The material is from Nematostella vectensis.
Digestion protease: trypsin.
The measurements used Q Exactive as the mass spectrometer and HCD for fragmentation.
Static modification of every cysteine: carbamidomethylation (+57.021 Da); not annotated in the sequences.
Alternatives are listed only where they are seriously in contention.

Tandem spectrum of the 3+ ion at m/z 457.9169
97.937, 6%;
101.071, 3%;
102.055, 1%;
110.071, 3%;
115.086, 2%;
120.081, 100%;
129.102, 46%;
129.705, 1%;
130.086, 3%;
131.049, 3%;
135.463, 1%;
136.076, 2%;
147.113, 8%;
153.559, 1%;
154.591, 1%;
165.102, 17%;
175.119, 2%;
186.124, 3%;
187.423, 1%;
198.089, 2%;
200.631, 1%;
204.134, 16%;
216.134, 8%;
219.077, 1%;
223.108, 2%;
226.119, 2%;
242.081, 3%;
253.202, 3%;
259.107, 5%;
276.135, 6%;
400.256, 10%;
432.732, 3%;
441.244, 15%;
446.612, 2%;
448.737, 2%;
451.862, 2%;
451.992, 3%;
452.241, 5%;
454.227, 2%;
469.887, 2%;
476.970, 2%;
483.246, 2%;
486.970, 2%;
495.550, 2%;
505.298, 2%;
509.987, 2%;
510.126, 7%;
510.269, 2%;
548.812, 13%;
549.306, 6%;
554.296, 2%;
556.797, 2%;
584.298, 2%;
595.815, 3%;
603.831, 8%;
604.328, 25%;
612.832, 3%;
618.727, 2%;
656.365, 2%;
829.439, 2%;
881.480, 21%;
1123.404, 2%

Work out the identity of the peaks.
120.081 (F immonium); 129.102 (y1-18); 604.328 (y11-17^2); 881.480 (y8); 204.134 (y2); 441.244 (y8^2); 548.812 (y10^2); 400.256 (y4); 147.113 (y1); 216.134 (internal SK); 603.831 (y11-18^2); 276.135 (b2); 259.107 (b2-17); 452.241 (prec-17^3); 101.071 (Q immonium); 612.832 (y11^2); 432.732 (y8-17^2); 186.124 (y2-18); 130.086 (y1-17); 226.119 (internal PQ); 656.365 (y6); 505.298 (y9^2); 200.631 (y4^2)

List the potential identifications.
FQSKPQQQPVGK
Confidence: 99%